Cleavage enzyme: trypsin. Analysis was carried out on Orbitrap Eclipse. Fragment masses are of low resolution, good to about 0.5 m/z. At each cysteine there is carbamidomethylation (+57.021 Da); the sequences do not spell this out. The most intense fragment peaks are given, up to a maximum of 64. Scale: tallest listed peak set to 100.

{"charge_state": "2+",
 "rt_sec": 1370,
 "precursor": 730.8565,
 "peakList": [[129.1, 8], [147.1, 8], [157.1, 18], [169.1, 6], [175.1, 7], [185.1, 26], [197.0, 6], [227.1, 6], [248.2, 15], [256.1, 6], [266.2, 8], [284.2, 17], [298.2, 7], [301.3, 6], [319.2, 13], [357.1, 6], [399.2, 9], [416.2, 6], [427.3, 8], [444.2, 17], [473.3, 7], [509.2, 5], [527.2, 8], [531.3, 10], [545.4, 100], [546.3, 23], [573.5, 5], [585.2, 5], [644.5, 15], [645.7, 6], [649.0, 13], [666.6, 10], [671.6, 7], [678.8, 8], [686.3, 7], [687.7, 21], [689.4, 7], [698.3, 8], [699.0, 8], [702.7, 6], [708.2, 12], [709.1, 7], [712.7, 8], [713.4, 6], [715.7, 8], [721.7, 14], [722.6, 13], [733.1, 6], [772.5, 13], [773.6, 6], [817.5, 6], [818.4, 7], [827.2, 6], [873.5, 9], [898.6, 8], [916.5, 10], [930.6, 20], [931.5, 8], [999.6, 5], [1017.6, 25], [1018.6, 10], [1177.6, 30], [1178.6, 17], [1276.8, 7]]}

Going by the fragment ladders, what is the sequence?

In neutral form, the 2+ precursor at m/z 730.8565 has a mass of 1459.698 Da.

y ladder, read from the C-terminal end, beginning with water plus a proton (19.018):
y1 147.1: +128.1 = K/Q
y2 248.2: +101.1 = T
y3 319.2: +71.0 = A
y5 545.4: +226.2 = a gap consistent with E + P, or L/I + L/I
y6 644.5: +99.1 = V
y ion 772.5: +128.0 = a gap consistent with K/Q, or A + G
y ion 873.5: +101.0 = T
y ion 930.6: +57.1 = G
y ion 1017.6: +87.0 = S
y ion 1177.6: +160.0 = C(+57.02)
y ion 1276.8: +99.2 = V
Taking the last y ion from MH+ leaves 183.9 = a gap consistent with A + L/I, or P + S

b ladder, read from the N-terminal end, beginning with a proton (1.007):
b2 185.1: +184.1 = a gap consistent with A + L/I, or P + S
b3 284.2: +99.1 = V
b4 444.2: +160.0 = C(+57.02)
b5 531.3: +87.1 = S
b7 689.4: +158.1 = a gap consistent with A + S, or G + T
b ion 817.5: +128.1 = a gap consistent with K/Q, or A + G
b ion 916.5: +99.0 = V

These singly charged ions give only part of the sequence: <184.1>VCSGT<128.1>V<226.2>AT(K/Q).

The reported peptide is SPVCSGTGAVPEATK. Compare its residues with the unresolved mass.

- SP: calculated 184.085, observed 184.1
- GA: calculated 128.059, observed 128.1
- PE: calculated 226.095, observed 226.2
Its calculated mass is 1459.698 Da, and the precursor gives 1459.698.

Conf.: near certain
Annotation: 129.1 -> y1-H2O, 147.1 -> y1, 157.1 -> a2, 185.1 -> b2, 248.2 -> y2, 256.1 -> a3, 266.2 -> b3-H2O, 284.2 -> b3, 301.3 -> y3-H2O, 319.2 -> y3, 416.2 -> a4, 427.3 -> b4-NH3, 444.2 -> b4, 527.2 -> y5-H2O, 531.3 -> b5, 545.4 -> y5, 546.3 -> y5+i, 644.5 -> y6, 687.7 -> y14^2, 689.4 -> b7, 698.3 -> y7-NH3, 772.5 -> y8, 773.6 -> y8+i, 817.5 -> b9, 873.5 -> y9, 898.6 -> b10-H2O, 916.5 -> b10, 930.6 -> y10, 931.5 -> y10+i, 999.6 -> y11-H2O, 1017.6 -> y11, 1018.6 -> y11+i, 1177.6 -> y12, 1178.6 -> y12+i, 1276.8 -> y13